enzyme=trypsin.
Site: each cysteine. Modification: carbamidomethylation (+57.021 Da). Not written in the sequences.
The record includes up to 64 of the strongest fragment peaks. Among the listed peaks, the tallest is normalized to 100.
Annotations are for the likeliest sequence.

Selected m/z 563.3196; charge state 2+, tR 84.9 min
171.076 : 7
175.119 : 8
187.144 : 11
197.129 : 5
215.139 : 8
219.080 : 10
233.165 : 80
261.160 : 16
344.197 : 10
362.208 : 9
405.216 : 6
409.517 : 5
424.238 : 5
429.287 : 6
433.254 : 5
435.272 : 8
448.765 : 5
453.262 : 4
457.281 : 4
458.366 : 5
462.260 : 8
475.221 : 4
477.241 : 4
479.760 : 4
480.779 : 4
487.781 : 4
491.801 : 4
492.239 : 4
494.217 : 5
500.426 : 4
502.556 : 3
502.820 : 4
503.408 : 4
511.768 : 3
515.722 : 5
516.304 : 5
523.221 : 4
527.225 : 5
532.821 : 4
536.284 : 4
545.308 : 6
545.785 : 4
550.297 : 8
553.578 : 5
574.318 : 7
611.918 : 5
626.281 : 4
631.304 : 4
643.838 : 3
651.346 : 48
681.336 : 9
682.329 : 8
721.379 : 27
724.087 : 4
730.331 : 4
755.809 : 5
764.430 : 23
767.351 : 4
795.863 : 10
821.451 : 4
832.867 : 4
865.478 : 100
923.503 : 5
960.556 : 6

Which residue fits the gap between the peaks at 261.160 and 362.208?
The residue matching the gap of 101.048 is threonine (T), residue mass 101.048.

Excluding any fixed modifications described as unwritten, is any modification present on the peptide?
No, none.

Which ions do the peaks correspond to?
175.119 (y1) | 187.144 (internal-LT-CO) | 197.129 (internal-LT-H2O) | 215.139 (internal-LT) | 233.165 (a2) | 261.160 (b2) | 344.197 (b3-H2O) | 362.208 (b3) | 424.238 (y7-H2O(2+)) | 435.272 (y3) | 457.281 (b4-H2O) | 480.779 (y8-H2O(2+)) | 550.297 (y4) | 651.346 (y5) | 764.430 (y6) | 865.478 (y7) | 960.556 (y8-H2O)

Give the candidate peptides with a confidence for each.
FLTLTDLFR
ID confidence: 0.99

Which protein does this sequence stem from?
Uncharacterized protein (TGME49_285250, A0A125YR93), residues 613 to 621.